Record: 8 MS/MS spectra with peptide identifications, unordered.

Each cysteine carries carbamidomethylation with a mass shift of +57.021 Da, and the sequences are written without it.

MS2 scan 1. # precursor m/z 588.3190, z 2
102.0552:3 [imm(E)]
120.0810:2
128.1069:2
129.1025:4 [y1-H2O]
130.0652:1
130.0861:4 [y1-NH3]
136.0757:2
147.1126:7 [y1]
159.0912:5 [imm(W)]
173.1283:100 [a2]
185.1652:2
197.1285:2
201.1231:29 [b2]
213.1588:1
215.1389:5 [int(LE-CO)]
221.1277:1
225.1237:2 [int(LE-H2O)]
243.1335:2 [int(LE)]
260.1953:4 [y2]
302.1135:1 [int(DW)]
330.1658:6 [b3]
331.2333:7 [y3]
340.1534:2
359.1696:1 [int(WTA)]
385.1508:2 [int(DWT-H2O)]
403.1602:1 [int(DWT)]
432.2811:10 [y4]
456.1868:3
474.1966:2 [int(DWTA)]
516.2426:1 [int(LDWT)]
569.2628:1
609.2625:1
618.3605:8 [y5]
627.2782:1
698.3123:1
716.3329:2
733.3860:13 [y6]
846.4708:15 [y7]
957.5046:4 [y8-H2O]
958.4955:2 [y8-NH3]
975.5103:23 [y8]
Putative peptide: SLELDWTALK (99%)

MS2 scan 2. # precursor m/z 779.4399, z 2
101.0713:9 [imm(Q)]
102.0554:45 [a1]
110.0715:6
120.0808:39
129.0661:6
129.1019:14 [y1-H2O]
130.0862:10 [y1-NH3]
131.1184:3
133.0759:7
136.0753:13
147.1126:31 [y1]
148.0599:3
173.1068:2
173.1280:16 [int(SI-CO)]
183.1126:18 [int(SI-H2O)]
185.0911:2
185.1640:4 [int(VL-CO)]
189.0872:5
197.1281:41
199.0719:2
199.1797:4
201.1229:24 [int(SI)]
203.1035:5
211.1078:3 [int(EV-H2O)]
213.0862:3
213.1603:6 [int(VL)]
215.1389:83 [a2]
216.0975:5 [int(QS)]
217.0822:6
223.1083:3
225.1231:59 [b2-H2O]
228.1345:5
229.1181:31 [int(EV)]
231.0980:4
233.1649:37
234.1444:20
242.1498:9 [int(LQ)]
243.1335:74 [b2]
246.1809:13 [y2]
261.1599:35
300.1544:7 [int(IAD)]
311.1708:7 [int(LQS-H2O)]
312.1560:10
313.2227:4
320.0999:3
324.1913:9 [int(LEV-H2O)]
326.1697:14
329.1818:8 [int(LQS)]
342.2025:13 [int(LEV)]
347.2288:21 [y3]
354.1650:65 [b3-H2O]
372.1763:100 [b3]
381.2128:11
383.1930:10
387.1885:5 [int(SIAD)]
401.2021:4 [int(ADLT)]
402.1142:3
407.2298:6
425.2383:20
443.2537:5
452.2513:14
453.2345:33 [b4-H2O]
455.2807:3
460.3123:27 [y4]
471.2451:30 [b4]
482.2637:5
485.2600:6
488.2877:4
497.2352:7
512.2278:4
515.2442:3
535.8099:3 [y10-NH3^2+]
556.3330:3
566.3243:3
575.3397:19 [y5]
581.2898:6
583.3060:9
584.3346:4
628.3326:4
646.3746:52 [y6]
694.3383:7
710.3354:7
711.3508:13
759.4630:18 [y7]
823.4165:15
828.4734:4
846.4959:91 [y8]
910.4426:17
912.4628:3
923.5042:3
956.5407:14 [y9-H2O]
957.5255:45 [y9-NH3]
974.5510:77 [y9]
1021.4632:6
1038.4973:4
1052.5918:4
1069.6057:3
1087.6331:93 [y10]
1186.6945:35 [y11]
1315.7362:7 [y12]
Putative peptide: ELEVLQSIADLTVK (99%)

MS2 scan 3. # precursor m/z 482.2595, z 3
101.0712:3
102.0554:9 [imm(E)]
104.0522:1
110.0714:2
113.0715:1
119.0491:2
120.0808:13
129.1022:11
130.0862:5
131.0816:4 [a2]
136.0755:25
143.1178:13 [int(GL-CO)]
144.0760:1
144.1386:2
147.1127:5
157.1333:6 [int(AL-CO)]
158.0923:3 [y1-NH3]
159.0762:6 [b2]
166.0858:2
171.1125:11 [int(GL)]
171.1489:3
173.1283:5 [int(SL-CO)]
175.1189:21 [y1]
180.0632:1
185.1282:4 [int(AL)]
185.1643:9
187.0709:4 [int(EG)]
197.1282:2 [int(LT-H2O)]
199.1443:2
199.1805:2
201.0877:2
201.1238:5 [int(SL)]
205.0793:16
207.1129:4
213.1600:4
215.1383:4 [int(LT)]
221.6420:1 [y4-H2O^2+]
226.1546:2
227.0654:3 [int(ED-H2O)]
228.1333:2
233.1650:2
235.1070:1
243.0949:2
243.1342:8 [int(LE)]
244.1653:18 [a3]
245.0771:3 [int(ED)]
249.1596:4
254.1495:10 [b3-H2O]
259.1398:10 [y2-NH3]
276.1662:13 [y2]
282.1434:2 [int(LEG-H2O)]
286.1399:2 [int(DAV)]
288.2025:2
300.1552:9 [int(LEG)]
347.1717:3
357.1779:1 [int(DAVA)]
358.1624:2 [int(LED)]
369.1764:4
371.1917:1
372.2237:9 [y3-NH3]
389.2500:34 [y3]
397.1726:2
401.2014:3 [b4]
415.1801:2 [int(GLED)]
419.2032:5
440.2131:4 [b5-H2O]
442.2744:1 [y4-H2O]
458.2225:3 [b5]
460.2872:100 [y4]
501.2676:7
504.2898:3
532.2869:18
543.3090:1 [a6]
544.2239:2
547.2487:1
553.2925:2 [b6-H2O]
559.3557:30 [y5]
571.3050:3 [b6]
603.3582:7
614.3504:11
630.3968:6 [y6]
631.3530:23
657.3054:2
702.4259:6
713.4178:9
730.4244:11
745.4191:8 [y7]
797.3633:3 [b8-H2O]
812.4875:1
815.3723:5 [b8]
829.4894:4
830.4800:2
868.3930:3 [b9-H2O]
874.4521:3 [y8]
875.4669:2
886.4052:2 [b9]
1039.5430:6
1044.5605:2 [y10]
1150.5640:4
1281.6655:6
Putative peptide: ASLEGLEDAVALTR (99%)

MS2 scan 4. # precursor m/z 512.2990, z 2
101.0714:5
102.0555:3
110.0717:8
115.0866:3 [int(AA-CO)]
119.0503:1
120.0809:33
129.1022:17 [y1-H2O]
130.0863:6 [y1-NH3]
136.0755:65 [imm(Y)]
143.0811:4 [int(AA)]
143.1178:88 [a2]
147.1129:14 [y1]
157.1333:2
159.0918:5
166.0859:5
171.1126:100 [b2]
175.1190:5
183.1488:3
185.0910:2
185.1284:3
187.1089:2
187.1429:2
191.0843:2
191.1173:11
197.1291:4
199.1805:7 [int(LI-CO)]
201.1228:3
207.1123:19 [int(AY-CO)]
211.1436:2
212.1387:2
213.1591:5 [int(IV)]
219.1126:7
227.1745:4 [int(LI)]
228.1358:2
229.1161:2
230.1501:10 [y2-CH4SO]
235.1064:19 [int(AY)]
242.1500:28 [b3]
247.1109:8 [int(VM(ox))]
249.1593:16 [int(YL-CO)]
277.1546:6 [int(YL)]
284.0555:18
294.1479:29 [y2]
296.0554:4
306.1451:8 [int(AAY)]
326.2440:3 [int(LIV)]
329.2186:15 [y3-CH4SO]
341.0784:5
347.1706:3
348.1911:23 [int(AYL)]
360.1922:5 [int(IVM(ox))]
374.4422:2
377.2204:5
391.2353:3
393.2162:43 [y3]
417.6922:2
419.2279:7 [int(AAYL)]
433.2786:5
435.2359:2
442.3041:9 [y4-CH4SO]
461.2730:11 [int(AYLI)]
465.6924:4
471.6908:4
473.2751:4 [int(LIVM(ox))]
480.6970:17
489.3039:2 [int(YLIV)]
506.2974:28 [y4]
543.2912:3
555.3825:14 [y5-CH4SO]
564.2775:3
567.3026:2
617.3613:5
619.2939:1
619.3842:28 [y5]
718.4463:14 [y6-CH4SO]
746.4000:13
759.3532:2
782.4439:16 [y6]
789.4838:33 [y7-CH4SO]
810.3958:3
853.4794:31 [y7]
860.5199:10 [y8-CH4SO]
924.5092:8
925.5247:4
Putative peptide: VAAYLIVM(ox)K (99%)

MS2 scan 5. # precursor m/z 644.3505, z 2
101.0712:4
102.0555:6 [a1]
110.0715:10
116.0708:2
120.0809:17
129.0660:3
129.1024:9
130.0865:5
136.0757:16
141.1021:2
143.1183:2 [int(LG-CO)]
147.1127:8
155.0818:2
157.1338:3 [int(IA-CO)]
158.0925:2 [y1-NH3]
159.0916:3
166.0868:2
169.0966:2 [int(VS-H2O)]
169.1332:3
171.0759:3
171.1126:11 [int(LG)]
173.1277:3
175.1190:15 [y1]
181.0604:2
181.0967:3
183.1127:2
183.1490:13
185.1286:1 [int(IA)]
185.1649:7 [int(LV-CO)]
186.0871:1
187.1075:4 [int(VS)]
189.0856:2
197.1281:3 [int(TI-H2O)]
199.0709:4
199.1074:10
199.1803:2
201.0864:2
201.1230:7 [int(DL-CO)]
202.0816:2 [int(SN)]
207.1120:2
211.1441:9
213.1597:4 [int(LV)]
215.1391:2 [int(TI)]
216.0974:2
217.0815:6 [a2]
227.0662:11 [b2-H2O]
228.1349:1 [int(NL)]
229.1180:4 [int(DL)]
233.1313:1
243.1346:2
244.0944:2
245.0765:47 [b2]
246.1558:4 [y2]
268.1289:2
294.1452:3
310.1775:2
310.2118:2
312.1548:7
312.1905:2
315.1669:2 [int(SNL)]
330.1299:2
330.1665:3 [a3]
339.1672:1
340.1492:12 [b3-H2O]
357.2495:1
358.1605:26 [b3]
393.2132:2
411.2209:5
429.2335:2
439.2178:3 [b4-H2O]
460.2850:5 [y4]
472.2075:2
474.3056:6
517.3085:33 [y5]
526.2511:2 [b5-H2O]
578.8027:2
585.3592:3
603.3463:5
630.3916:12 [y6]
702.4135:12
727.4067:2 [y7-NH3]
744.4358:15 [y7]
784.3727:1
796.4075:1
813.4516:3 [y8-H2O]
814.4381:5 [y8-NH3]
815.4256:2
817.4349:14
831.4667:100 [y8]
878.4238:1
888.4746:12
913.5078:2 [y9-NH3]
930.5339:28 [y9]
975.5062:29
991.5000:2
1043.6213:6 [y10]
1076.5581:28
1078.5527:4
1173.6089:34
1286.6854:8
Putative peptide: EDLVSNLGTIAR (99%)

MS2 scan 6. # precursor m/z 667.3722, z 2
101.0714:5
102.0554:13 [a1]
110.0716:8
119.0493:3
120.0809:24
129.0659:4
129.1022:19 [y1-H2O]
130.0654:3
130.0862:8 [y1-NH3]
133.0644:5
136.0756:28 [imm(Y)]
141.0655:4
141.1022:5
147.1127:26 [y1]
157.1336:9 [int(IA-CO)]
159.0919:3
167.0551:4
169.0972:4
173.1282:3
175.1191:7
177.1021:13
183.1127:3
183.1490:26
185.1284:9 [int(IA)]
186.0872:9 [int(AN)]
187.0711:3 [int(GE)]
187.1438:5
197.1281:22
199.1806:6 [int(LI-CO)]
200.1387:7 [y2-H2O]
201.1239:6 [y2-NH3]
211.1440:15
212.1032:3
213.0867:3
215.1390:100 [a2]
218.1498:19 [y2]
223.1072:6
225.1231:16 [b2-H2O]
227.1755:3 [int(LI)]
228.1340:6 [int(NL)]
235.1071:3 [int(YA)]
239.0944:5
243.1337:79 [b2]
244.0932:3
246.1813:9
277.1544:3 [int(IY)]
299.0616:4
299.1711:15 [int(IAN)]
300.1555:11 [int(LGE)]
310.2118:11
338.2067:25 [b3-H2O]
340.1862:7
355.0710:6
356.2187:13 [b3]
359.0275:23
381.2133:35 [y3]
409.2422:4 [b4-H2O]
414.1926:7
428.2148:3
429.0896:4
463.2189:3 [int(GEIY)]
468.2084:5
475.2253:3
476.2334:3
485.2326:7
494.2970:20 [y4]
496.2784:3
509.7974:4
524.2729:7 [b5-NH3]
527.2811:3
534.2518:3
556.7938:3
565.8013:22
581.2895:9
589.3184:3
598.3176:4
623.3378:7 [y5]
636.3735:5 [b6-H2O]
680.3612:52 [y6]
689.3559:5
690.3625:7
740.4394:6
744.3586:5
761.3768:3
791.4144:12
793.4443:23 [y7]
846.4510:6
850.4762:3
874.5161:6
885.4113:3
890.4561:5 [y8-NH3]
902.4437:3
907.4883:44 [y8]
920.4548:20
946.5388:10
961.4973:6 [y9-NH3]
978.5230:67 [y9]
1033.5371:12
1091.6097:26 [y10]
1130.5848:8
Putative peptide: ELIANLGEIYAK (99%)

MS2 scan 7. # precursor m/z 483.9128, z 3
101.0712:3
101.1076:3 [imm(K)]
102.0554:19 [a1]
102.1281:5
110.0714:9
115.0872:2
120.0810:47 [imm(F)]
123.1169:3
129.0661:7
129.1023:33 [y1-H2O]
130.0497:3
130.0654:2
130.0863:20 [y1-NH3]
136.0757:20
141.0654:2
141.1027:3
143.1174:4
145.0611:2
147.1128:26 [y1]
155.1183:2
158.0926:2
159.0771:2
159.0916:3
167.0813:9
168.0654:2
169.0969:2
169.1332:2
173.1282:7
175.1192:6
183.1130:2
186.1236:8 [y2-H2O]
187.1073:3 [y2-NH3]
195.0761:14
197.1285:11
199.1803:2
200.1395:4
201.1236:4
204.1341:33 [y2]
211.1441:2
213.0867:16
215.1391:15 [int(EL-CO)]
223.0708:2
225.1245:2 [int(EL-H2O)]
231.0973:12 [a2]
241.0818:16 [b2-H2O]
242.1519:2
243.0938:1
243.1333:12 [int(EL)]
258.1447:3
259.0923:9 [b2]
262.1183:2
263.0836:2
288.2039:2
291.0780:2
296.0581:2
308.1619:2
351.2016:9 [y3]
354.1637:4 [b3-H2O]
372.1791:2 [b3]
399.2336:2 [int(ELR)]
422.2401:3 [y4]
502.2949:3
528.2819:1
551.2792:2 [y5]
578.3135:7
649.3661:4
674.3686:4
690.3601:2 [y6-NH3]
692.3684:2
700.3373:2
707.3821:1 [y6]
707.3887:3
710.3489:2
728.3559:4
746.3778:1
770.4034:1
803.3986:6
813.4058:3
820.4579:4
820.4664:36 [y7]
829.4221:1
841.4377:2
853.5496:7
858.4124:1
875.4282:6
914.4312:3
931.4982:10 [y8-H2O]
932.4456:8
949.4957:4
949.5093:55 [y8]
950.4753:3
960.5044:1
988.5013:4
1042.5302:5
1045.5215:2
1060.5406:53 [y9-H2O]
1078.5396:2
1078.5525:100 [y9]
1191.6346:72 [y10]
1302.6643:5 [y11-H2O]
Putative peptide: EELEELREAFGK (99%)

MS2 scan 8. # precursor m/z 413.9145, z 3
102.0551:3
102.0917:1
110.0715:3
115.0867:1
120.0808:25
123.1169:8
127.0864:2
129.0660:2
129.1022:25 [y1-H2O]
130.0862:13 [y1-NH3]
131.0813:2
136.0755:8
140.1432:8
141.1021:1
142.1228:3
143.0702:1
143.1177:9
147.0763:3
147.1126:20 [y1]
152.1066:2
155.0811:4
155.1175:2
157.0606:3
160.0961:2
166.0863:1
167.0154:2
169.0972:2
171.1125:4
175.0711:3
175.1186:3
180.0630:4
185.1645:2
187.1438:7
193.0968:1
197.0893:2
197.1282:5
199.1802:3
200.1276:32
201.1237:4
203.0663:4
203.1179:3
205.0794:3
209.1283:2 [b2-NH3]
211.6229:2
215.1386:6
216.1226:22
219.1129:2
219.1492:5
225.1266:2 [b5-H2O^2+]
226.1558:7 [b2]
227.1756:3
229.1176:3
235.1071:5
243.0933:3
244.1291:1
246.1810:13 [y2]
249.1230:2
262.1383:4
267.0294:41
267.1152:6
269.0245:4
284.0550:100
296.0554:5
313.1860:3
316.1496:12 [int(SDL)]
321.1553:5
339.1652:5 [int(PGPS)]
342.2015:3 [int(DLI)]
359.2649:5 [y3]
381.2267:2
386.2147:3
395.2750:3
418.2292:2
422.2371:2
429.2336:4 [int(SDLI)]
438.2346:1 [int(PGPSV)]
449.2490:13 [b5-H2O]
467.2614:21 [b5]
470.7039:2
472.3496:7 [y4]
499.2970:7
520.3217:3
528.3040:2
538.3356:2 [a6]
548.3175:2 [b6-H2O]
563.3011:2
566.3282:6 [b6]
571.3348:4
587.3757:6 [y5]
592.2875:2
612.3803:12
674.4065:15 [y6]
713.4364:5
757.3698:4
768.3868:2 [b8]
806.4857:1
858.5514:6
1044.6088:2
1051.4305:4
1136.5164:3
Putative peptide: KPGPSVSDLIVK (99%)

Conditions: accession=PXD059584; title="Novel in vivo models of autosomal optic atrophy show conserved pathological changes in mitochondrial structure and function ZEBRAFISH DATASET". Organism(s): Danio rerio. The sample was digested using trypsin. MS used: Q Exactive. Peaks come from MaxQuant's processed lists, in which most multiply charged fragments are given as 1+.